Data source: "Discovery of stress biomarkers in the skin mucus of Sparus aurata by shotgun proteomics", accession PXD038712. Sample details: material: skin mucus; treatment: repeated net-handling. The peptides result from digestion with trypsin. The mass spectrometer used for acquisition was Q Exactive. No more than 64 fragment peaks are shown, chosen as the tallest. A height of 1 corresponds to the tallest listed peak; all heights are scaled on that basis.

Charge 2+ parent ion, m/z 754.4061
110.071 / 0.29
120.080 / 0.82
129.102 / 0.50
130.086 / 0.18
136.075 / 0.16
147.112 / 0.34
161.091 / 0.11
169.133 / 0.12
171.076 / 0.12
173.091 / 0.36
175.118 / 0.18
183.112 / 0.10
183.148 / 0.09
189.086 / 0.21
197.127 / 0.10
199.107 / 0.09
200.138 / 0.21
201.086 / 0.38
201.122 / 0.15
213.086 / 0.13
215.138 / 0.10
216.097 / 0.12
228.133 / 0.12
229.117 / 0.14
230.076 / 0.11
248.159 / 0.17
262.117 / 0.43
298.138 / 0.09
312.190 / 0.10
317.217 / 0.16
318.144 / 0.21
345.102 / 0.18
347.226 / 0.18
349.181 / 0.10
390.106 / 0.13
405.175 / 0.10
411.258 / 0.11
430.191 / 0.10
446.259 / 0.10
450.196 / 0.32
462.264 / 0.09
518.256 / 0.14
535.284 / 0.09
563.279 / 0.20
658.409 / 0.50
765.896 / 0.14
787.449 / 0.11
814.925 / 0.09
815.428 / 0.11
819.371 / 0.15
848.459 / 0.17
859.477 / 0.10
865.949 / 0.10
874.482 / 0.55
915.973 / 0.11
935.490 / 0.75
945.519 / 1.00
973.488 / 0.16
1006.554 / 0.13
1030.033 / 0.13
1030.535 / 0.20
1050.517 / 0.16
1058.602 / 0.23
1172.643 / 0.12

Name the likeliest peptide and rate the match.
TSFNIASEPTIVTK (prob. 0.99)

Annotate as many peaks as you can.
945.519: y9
120.080: Imm-F
874.482: y8
658.409: y6
129.102: y1-H2O
262.117: internal FN
147.112: y1
450.196: b4
1058.602: y10
189.086: b2
200.138: internal NI-CO
318.144: b3-H2O
563.279: b5
347.226: y3
130.086: y1-NH3
248.159: y2
201.122: internal VT
228.133: internal NI
171.076: b2-H2O
1172.643: y11
161.091: a2
411.258: internal PTIV
787.449: y7
312.190: internal PTI
197.127: internal TI-H2O
215.138: internal TI
183.112: internal VT-H2O
535.284: a5
199.107: internal PT
Further peaks fit a co-eluting peptide: GGDDLDPNYVLSSR/2 at m/z 754.36, with y1 175.118, b3 230.076, b4 345.102, y3 349.181, y4 462.264, y8 935.490, y9 1050.517